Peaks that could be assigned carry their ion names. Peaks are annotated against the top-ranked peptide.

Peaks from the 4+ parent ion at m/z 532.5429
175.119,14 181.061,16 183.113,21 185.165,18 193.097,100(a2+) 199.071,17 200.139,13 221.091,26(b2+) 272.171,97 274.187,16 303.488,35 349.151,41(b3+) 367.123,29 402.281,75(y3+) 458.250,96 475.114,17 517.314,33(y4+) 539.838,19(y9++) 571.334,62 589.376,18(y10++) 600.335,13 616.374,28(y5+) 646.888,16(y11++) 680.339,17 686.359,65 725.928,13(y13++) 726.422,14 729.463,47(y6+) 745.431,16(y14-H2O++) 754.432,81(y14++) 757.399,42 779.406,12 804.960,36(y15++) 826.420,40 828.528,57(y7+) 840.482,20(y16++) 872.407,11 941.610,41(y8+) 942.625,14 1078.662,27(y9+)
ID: GYQVATGGTDVHLVLVDVRK
ID confidence: confident
Close rivals: none close
Modifications: none; Molecular formula: C94H155N27O29; Matched intensity: 51%; Bonds covered: 15 of 19; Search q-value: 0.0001

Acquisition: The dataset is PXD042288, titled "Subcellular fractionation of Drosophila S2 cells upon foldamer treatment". The sample originates from Drosophila melanogaster. The sample: material: cultured cells; medium: Schneider's Drosophila medium; time: 48 h. Proteolysis: trypsin. Instrument: Q Exactive HF (fragmentation by HCD).